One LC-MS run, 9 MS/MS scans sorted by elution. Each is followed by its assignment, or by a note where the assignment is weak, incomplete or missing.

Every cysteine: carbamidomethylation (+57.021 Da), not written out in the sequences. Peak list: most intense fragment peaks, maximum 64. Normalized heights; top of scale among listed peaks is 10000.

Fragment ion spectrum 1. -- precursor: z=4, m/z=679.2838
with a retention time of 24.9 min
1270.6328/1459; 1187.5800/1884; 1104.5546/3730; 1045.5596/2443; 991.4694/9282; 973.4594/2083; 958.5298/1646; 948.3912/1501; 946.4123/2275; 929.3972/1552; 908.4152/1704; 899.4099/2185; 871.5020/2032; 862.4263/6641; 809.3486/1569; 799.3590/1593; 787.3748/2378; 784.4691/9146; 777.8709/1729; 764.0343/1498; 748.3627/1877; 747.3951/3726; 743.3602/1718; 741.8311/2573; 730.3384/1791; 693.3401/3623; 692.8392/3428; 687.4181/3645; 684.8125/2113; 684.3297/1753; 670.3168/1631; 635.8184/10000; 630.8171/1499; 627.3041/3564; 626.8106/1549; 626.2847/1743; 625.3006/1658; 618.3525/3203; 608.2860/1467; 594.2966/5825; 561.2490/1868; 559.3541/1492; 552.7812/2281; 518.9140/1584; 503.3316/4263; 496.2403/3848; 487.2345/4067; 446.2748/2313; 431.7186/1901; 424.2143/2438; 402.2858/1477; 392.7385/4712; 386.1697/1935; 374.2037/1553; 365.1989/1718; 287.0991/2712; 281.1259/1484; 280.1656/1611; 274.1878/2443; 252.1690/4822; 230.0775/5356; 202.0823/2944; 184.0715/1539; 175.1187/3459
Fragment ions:
y1 +R 175.1187
y2 +V 274.1878
y3 +K 402.2858
y4 +T 503.3316
y4^2 252.1690
y5 +D 618.3525
y6 +E 747.3951
y6^2 374.2037
y7 +D 862.4263
y7^2 431.7186
y8 +E 991.4694
y8^2 496.2403
y9 +I 1104.5546
y9^2 552.7812
b2 +ND 230.0775
b3 +G 287.0991
b4 +V 386.1697
b7 +KES 730.3384
b9 +SE 946.4123
y6-H2O^2 365.1989
y8-H2O 973.4594
y8-H2O^2 487.2345
y10-H3PO4^2 594.2966
y11-H3PO4^2 684.8125
y12-H3PO4^2 741.8311
b6-H2O 625.3006
b6-NH3 626.2847
b8-H2O 799.3590
a2 202.0823
Ranked matches:
* NDGVKESSESTNT[Phospho]T[Phospho]IEDEDTKVR, very weak
* NDGVKESSES[Phospho]T[Phospho]NTTIEDEDTKVR, very weak
* NDGVKESSES[Phospho]TNTT[Phospho]IEDEDTKVR, very weak
* NDGVKESSEST[Phospho]NTT[Phospho]IEDEDTKVR, very weak

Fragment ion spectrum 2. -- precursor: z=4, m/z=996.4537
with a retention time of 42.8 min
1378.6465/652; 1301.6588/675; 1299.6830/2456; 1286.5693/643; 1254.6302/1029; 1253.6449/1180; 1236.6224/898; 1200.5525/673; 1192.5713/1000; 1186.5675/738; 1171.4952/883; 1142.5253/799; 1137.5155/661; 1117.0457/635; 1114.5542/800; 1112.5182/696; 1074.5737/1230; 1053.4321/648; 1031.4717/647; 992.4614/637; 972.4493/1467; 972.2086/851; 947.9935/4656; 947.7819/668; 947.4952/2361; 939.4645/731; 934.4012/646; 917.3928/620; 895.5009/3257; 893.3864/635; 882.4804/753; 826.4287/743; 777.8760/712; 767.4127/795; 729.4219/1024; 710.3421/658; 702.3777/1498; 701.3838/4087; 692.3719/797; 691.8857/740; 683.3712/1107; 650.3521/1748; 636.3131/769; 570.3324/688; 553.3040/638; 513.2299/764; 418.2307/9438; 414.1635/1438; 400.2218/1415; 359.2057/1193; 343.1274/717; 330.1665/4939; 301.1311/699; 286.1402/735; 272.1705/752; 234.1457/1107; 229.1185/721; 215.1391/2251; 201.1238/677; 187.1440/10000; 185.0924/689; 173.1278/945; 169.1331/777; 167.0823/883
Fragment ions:
y2 +SK 234.1457
y4 +PS 418.2307
y7 +PSV 701.3838
y11 1074.5737
y13 +PQ 1299.6830
y13^2 650.3521
b2 +TI 215.1391
b3 +D 330.1665
b11 1114.5542
y4-H2O 400.2218
y7-H2O 683.3712
y22-H3PO4^2 1117.0457
y23-H3PO4^2 1200.5525
b6-H2O 553.3040
b16-H3PO4^2 777.8760
a2 187.1440
int(PS-H2O) 167.0823
int(PS) 185.0924
int(ID-CO) 201.1238
int(ID) 229.1185
int(DLG) 286.1402
int(HY) 301.1311
Ranked matches:
* TIDLGAAAHYTGDKAS[Phospho]PDQNASTHT[Phospho]PQSSAKPSVPSSK, weak
* TIDLGAAAHYTGDKAS[Phospho]PDQNAS[Phospho]THTPQSSAKPSVPSSK, very weak
* TIDLGAAAHYTGDKAS[Phospho]PDQNAST[Phospho]HTPQSSAKPSVPSSK, very weak

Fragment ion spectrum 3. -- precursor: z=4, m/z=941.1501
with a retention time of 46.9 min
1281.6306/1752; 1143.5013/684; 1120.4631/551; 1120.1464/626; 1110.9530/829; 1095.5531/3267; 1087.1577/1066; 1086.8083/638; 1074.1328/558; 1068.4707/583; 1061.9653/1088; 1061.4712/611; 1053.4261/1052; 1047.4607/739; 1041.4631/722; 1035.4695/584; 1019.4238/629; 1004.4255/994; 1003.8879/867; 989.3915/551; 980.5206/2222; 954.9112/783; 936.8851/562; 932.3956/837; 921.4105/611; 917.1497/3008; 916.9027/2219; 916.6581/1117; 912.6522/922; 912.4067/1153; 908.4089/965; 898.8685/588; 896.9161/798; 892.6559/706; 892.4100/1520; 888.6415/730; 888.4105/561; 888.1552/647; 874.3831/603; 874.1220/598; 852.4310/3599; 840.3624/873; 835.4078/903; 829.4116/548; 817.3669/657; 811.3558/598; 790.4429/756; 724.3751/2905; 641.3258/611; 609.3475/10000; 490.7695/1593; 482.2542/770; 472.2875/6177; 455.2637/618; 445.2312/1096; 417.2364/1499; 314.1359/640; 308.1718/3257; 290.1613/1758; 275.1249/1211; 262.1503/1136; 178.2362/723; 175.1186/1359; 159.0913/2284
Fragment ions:
y1 +R 175.1186
y2 +S 262.1503
y4 +PI 472.2875
y5 +H 609.3475
y6 +D 724.3751
y7 +Q 852.4310
y8 +K 980.5206
y8^2 490.7695
y9 +D 1095.5531
y10 +W 1281.6306
y10^2 641.3258
y13^2 +VNY 829.4116
b3 +IGH 308.1718
b4 +H 445.2312
y4-NH3 455.2637
y7-NH3 835.4078
y8-NH3^2 482.2542
b3-H2O 290.1613
b8-H3PO4 817.3669
b9-H3PO4 932.3956
b10-H3PO4 1019.4238
b18-H3PO4^2 1003.8879
b19-H3PO4^2 1053.4261
a4 417.2364
precursor-H3PO4^4 916.6581
precursor-NH3^4 936.8851
int(HH) 275.1249
immonium W 159.0913
precursor-H3PO4^4 M+1 916.9027
precursor-H3PO4^4 M+2 917.1497
Ranked matches:
* IGHHSTS[Phospho]DDSSAYRS[Phospho]VDEVNYWDKQDHPISR, very weak
* IGHHSTS[Phospho]DDSS[Phospho]AYRSVDEVNYWDKQDHPISR, very weak
* IGHHS[Phospho]TSDDSSAYRS[Phospho]VDEVNYWDKQDHPISR, very weak
* IGHHS[Phospho]TSDDSS[Phospho]AYRSVDEVNYWDKQDHPISR, very weak

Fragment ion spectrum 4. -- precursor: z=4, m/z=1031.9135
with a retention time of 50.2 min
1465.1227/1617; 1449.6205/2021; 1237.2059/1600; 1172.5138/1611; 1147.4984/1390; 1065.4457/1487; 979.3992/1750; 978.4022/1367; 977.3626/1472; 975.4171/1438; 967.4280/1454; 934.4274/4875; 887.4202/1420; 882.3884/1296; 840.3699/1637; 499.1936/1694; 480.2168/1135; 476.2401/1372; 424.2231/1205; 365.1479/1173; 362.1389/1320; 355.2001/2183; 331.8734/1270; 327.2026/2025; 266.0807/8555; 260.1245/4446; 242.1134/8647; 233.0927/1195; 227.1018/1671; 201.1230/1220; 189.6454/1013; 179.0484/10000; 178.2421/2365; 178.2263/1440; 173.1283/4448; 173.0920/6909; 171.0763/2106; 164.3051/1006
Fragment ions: no ion series assigned
Ranked matches: none found

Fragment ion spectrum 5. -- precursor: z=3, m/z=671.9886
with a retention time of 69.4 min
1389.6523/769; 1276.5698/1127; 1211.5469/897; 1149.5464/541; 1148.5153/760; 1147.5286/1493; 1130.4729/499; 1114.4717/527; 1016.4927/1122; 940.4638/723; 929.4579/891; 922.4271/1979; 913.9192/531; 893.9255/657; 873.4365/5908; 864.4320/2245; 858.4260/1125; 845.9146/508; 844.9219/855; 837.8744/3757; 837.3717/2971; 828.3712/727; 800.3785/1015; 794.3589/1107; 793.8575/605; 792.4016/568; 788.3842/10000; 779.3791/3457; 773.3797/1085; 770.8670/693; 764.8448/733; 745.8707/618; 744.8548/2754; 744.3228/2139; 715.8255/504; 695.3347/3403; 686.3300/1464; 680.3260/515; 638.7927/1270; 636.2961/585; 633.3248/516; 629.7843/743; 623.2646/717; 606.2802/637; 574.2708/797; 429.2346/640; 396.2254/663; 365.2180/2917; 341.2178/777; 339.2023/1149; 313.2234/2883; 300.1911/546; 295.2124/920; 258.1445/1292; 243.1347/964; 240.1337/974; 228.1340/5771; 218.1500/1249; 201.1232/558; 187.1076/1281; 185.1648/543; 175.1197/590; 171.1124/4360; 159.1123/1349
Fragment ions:
y2 +AK 218.1500
y3 +F 365.2180
y9 1114.4717
y10^2 +M 623.2646
y12^2 +LE 744.3228
y13^2 +V 793.8575
y14^2 +S 837.3717
y15^2 +I 893.9255
y16^2 +G 922.4271
b2 +GL 171.1124
b3 +G 228.1340
b4 +I 341.2178
y2-NH3 201.1232
y6-H3PO4 636.2961
y7-H3PO4 792.4016
y8-H3PO4 929.4579
y9-H3PO4 1016.4927
y10-H3PO4 1147.5286
y10-H3PO4^2 574.2708
y11-H3PO4 1276.5698
y11-H3PO4^2 638.7927
y12-H3PO4 1389.6523
y12-H3PO4^2 695.3347
y14-H3PO4^2 788.3842
y14-H2O^2 828.3712
y15-H3PO4^2 844.9219
y16-H3PO4^2 873.4365
y16-NH3^2 913.9192
a4 313.2234
int(SV-CO) 159.1123
int(SV) 187.1076
int(GIS-H2O) 240.1337
int(LE) 243.1347
int(GIS) 258.1445
int(ISV) 300.1911
int(SVLE) 429.2346
y13^2 M+1 794.3589
y14^2 M+1 837.8744
Ranked matches:
* GLGISVLEMSHRSS[Phospho]DFAK, weak
* GLGISVLEMSHRS[Phospho]SDFAK, weak

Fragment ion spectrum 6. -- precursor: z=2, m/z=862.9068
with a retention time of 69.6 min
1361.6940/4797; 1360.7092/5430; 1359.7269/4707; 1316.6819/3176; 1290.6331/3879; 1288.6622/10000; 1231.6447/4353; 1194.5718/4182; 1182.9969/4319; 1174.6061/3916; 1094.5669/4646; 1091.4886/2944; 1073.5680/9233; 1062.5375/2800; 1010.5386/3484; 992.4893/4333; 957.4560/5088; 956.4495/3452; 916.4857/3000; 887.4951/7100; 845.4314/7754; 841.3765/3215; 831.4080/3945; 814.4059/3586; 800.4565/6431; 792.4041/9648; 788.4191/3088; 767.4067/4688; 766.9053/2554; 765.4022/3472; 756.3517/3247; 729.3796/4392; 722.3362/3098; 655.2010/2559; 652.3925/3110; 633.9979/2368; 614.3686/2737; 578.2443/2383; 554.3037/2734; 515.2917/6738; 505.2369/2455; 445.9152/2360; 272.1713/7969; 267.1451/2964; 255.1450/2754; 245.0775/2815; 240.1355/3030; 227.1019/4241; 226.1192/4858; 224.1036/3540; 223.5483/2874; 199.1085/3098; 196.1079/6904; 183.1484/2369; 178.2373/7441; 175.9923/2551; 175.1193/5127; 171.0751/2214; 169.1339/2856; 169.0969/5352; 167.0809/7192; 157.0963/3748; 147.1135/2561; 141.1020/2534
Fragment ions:
y1 +R 175.1193
y2 +P 272.1713
y5 +SGV 515.2917
y6 +V 614.3686
y8 +SV 800.4565
y9 +S 887.4951
y10 +W 1073.5680
y11 +T 1174.6061
y12 +G 1231.6447
y13 +G 1288.6622
y14 +A 1359.7269
y2-NH3 255.1450
b2-H3PO4 171.0751
int(PAG) 226.1192
Ranked matches:
* TS[Phospho]PAGGTWSSVVSGVPR, strong

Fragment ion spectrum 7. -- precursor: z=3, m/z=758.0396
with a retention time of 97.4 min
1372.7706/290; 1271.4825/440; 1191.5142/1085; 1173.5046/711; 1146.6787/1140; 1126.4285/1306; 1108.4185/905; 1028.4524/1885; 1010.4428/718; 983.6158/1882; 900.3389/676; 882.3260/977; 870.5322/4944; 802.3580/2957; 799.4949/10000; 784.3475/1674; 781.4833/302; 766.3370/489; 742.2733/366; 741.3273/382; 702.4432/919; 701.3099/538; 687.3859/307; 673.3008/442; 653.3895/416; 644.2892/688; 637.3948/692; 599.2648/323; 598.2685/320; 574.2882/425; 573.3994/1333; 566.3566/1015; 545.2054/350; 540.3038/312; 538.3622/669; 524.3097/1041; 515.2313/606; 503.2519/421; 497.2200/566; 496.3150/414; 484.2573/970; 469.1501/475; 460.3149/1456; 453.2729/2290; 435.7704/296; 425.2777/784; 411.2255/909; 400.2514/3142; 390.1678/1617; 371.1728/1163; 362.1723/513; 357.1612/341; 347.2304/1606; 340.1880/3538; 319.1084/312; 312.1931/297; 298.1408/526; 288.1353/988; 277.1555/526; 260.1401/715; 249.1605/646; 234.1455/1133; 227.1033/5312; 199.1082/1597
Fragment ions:
y2 +SK 234.1455
y3 +L 347.2304
y4 +I 460.3149
y5 +I 573.3994
y6 +E 702.4432
y7 +P 799.4949
y7^2 400.2514
y8 +A 870.5322
y8^2 435.7704
y9 +L 983.6158
y10 +Y 1146.6787
y12 +PE 1372.7706
b2 +TW 288.1353
b3 +T[Phospho] 469.1501
b5 +LC 742.2733
b7 +GT 900.3389
b9 +PE 1126.4285
y7-H2O 781.4833
b3-H3PO4 371.1728
b4-H3PO4 484.2573
b5-H3PO4 644.2892
b6-H3PO4 701.3099
b7-H3PO4 802.3580
b7-H2O 882.3260
b9-H3PO4 1028.4524
b9-H2O 1108.4185
b10-H3PO4 1191.5142
b10-H2O 1271.4825
a2 260.1401
int(TP) 199.1082
int(PE) 227.1033
int(YL-CO) 249.1605
int(YL) 277.1555
int(APE) 298.1408
int(CGT) 319.1084
int(PEI) 340.1880
int(PEY) 390.1678
int(LAPE) 411.2255
int(PEII) 453.2729
int(PEYL) 503.2519
int(PEIIL) 566.3566
int(PEYLA) 574.2882
int(PEIILS) 653.3895
Ranked matches:
* TWT[Phospho]LCGTPEYLAPEIILSK, strong
* T[Phospho]WTLCGTPEYLAPEIILSK, very weak

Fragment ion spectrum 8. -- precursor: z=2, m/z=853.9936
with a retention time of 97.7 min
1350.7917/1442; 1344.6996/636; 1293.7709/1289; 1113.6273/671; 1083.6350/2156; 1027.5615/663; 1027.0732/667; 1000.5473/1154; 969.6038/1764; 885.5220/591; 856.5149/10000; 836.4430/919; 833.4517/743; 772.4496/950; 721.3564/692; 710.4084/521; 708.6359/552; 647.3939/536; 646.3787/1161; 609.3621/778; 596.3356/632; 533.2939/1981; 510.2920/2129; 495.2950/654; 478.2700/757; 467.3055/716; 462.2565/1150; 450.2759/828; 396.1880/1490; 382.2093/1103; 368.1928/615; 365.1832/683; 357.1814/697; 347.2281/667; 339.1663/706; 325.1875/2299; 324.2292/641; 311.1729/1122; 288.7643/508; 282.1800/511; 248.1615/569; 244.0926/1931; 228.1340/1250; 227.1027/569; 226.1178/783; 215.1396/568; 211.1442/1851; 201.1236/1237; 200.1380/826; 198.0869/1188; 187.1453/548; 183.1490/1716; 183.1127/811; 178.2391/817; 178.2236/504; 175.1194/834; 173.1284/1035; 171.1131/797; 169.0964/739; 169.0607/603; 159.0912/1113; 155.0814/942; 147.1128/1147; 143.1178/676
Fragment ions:
y1 +K 147.1128
y2 +T 248.1615
y3 +V 347.2281
y4 +D 462.2565
y5 +A 533.2939
y6 +L 646.3787
y8 +PL 856.5149
y9 +I 969.6038
y10 +N 1083.6350
y12 +PL 1293.7709
y12^2 647.3939
y13 +G 1350.7917
b3 +EGG 244.0926
b4 +L 357.1814
b2-H2O 169.0607
b4-H2O 339.1663
b5-H2O 396.1880
b8-NH3 721.3564
b9-H2O 833.4517
int(GL-CO) 143.1178
int(GP) 155.0814
int(GL) 171.1131
int(VT-CO) 173.1284
int(VT-H2O) 183.1127
int(PL-CO) 183.1490
int(LN-CO) 200.1380
int(VT) 201.1236
int(PL) 211.1442
int(LN) 228.1340
int(IPL) 324.2292
int(PLN) 325.1875
int(GPLN) 382.2093
int(PLLAD) 510.2920
int(PLLADV) 609.3621
Ranked matches:
* EGGLGPLNIPLLADVTK, very strong

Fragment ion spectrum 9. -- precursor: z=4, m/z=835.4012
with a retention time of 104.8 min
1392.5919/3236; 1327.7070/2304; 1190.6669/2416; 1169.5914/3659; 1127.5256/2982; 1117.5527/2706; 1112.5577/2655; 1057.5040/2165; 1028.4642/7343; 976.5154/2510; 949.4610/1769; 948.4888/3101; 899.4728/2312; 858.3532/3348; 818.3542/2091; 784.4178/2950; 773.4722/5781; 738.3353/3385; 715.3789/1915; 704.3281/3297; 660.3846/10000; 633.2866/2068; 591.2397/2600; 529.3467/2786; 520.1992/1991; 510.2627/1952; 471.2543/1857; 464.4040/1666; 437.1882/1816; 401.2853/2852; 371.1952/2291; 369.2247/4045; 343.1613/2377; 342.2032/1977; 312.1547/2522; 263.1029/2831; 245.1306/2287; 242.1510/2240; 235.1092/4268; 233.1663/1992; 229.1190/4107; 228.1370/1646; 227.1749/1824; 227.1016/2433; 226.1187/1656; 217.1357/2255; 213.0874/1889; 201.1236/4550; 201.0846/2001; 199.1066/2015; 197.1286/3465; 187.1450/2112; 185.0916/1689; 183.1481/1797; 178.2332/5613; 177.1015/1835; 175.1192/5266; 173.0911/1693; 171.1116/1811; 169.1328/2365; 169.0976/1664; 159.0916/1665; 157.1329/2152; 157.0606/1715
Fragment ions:
y1 +R 175.1192
y3 +LL 401.2853
y4 +Q 529.3467
y5 +M 660.3846
y6 +I 773.4722
y13^2 784.4178
b5 520.1992
b6 +A 591.2397
b7 +I 704.3281
y19-H3PO4^2 1112.5577
b21-H3PO4^2 1127.5256
Ranked matches:
* AAFDDAIAELDTLS[Phospho]EESYKDSTLIMQLLR, weak
* AAFDDAIAELDT[Phospho]LSEESYKDSTLIMQLLR, very weak

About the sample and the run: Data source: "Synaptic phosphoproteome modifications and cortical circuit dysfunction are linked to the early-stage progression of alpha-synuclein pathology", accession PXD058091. Material from Mus musculus was analysed. Sample details: strain: C57; material: sensorimotor cortex homogenate; treatment: monomeric alpha-synuclein (control); time: 3 months post-injection; extract: phosphopeptide enrichment (PolyMAC). Digestion of the proteins employed trypsin. Measured on Orbitrap Fusion Lumos (HCD).